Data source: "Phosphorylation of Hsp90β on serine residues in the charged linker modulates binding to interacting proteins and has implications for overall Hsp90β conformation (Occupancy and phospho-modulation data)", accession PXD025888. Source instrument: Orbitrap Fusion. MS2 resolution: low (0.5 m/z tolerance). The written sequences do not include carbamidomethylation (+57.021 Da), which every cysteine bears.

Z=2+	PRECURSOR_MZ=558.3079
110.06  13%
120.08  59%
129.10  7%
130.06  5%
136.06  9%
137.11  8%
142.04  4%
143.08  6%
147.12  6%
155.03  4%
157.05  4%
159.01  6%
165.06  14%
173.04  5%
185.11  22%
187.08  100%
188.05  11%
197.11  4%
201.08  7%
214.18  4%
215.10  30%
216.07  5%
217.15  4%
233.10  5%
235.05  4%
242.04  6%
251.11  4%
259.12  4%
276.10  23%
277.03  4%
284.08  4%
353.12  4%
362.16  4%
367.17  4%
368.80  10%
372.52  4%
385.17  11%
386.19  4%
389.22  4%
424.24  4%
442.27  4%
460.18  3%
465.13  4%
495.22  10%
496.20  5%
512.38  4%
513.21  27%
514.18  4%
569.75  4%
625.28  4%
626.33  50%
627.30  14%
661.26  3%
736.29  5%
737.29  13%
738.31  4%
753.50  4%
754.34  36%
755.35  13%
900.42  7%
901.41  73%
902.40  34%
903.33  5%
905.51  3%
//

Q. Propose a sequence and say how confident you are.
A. TLFQIQAER(+10)
Conf.: confident
Also possible: -

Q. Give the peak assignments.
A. immonium F = 120.08; y1 = 185.11; a2 = 187.08; b2-H2O = 197.11; b2 = 215.10; b3 = 362.16; y3-H2O = 367.17; y6-H2O++ = 368.80; y3 = 385.17; y3 isotope = 386.19; y4-H2O = 495.22; y4 = 513.21; y4 isotope = 514.18; y5 = 626.33; y5 isotope = 627.30; y6-H2O = 736.29; y6-NH3 = 737.29; y6-NH3 isotope = 738.31; y6 = 754.34; y6 isotope = 755.35; y7 = 901.41; y7 isotope = 902.40

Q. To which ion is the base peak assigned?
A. The ion a2 accounts for m/z 187.08: the first 2 residues (TL), charge 1+, minus CO.